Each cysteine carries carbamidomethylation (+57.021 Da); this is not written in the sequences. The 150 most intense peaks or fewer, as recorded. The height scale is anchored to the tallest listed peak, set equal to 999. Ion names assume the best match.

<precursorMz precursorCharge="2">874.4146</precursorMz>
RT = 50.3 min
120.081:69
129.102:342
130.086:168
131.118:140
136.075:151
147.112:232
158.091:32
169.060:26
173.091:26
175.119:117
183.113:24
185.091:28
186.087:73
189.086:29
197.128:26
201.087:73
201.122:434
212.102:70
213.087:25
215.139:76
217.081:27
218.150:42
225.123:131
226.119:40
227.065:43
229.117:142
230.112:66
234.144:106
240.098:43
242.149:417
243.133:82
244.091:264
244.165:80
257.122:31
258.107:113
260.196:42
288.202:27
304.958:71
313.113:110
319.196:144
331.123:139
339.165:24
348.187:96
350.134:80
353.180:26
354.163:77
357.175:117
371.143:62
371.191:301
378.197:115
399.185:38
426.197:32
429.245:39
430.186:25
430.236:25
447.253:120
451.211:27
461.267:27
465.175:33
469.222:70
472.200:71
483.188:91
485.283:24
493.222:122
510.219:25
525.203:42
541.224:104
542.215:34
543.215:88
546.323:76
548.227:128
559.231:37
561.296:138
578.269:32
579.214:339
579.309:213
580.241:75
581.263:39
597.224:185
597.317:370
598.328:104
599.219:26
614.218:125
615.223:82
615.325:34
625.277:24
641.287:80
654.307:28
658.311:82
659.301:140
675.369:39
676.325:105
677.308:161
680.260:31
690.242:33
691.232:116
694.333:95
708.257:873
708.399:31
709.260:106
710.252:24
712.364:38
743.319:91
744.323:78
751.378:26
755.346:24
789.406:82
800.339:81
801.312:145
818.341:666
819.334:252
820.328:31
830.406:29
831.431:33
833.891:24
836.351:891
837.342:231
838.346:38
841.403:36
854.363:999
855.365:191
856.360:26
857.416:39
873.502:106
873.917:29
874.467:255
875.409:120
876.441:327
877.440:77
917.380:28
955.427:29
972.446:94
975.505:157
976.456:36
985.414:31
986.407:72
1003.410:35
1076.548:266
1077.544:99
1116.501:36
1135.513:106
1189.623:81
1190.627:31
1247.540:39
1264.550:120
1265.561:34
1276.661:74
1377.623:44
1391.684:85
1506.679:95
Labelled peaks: y1+ +K at 147.11 | y2+ +S at 234.14 | y3+ +N at 348.19 | y4+ +I at 461.27 | y5+ +H at 598.33 | y6+ +N at 712.36 | y7+ +E at 841.40 | y8+ +M at 972.45 | y9+ +Y at 1135.51 | y10+ +E at 1264.55 | y11+ +I at 1377.62 | y12+ +E at 1506.68 | b2+ +IQ at 242.15 | b3+ +E at 371.19 | y1-H2O+ at 129.10 | y1-NH3+ at 130.09 | y8-NH3+ at 955.43 | y10-NH3+ at 1247.54 | b2-NH3+ at 225.12 | b3-H2O+ at 353.18 | b3-NH3+ at 354.16 | imm Y at 136.08 | y10+ 13C at 1265.56
ID: IQEIEYMENHINSK [0.99]
Modifications: none
Monoisotopic mass: 1746.8247 Da
Error: -5.7 ppm
Share of listed intensity explained: 17%
Cleavages seen: 12 of 13
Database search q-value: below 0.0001
Protein match: Macoilin (Maco1, Q7TQE6)
Protein positions: 283-296
Organism: Mus musculus
Observed mass: 1746.815 Da

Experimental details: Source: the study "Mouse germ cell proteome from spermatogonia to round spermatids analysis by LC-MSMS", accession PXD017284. Sample source (organism): Mus musculus. Experimental condition: material: male germ cells; fraction: fraction 1. Digested with trypsin. Instrument: Q Exactive HF, HCD.